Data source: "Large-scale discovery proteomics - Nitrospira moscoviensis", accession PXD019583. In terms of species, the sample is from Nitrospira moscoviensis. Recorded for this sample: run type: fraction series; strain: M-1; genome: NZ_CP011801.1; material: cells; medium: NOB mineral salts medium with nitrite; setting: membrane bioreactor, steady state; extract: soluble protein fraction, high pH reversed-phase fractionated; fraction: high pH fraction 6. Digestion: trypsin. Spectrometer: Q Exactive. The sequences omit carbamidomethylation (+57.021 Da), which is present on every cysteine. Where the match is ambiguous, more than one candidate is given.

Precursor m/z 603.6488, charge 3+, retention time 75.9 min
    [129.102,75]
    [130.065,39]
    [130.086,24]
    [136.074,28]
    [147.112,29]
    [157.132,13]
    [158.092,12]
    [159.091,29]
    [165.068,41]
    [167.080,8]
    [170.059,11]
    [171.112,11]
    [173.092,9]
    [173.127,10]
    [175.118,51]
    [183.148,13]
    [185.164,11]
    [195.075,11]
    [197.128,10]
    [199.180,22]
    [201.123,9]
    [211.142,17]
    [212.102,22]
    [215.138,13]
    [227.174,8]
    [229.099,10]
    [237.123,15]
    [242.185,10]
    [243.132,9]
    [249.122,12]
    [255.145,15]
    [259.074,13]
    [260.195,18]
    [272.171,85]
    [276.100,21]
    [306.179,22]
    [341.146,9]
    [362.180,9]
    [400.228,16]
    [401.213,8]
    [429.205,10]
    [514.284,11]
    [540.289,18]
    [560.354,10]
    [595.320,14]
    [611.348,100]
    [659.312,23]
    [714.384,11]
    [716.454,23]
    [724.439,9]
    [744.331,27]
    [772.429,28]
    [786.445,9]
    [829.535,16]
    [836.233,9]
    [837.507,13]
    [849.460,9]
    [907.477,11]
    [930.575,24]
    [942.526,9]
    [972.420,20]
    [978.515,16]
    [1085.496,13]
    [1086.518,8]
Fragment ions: y1 = 175.118, y2 = 272.171, y3 = 401.213, y5 = 611.348, y5^2+ = 306.179, y6 = 724.439, y7 = 837.507, b5 = 429.205, b7 = 744.331, b9 = 972.420, b10 = 1085.496, y1-NH3 = 158.092, y2-NH3 = 255.145, Imm-W = 159.091
Proposed peptide: KAGGDWEPMLLPIEPR
Posterior probability: 0.99
Could also be: none in contention
PTMs: none; Elemental formula: C82H129N21O23S; Error: -2.5 ppm; Explained intensity: 33%; Backbone bonds with an ion: 8 of 15; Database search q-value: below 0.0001; From protein: Uncharacterized protein (NITMOv2_0580, A0A0K2G7S0); Location: 5-20; Order taken from the database: K1-D5, W6-E7, P8-M9, P12-I13